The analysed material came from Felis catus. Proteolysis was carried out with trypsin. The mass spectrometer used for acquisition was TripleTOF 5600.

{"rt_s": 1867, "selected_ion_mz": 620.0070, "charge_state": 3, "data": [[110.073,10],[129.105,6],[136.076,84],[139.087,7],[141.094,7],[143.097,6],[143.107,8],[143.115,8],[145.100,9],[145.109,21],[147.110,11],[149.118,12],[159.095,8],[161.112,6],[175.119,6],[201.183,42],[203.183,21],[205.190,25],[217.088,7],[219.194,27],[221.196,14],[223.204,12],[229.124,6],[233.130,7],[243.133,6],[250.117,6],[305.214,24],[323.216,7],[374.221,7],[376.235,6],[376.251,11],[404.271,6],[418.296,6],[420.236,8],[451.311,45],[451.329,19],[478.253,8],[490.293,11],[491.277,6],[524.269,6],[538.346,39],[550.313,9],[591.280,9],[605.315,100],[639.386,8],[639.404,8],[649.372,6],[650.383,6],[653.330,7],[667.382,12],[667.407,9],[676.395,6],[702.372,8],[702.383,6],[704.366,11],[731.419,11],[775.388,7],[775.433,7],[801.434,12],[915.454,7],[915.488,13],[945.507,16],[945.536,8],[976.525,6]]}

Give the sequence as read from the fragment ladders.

The uncharged mass of the precursor at m/z 620.0070 (3+) is 1856.999 Da.

Beginning at water plus a proton (19.018), read the y ions from the C-terminus:
y1 451.311: +432.293 = K(+304.21)
y2 538.346: +87.035 = S
y3 667.382: +129.036 = E
MH+ exceeds the last y ion by 1190.62, corresponding to a gap of unknown composition

b fragments, read from the N-terminus, starting with one proton (1.007):
b1 376.251: +375.244 = A with the terminal +304.21
b2 490.293: +114.042 = N
b3 605.315: +115.022 = D
b4 702.372: +97.057 = P
b5 801.434: +99.062 = V
b6 915.488: +114.054 = N

b 915.488 plus y 667.382 differs from the neutral mass plus two protons by 276.14 = perhaps L/I + Y (order unknown)

From these steps alone: [iTRAQ8plex]-ANDPVN<276.14>ESK[iTRAQ8plex].

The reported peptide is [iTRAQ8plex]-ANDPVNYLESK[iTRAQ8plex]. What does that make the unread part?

YL accounts for the 276.14 gap (calc. 276.147).
Total: 1857.009 Da calculated, 1856.999 Da from the precursor.

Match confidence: firm
Fragment ions: b3 (605.315), immonium Y (136.076), y1 (451.311), y2 (538.346), b6 (915.488), y3 (667.382), b5 (801.434), b1 (376.251), b2 (490.293), b4 (702.372), y3-H2O (649.372)